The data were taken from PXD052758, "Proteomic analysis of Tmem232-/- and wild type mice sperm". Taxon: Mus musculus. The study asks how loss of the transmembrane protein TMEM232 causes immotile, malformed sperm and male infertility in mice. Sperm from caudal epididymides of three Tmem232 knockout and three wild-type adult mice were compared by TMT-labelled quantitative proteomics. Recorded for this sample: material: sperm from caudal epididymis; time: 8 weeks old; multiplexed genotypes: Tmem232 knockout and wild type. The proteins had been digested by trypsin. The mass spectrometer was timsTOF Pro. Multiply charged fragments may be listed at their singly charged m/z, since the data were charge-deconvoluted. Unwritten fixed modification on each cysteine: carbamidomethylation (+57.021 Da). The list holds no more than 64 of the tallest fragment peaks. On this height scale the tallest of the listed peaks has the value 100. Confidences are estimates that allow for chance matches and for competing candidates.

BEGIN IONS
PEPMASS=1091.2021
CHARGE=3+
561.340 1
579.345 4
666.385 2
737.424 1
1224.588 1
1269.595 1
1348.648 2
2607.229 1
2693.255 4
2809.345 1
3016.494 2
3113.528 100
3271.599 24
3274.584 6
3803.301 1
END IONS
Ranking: {"SAPPIISASPWLYQSACNYSSKPTFELEK": 0.90}
Modifications: only the fixed ones
Molecular formula: C149H223N35O46S
Explained intensity: 93%
Cleavages seen: 7 of 28
Protein match: Synaptopodin-2 (Synpo2, E9Q1U2)
Measured neutral mass: 3270.584 Da
Identified fragments: {"b6-H2O": 561.340, "b6": 579.345, "b7": 666.385, "b8": 737.424, "y20²⁺": 1224.588, "b24": 2607.229, "y23": 2693.255, "y26": 3016.494, "y27": 3113.528, "prec": 3271.599}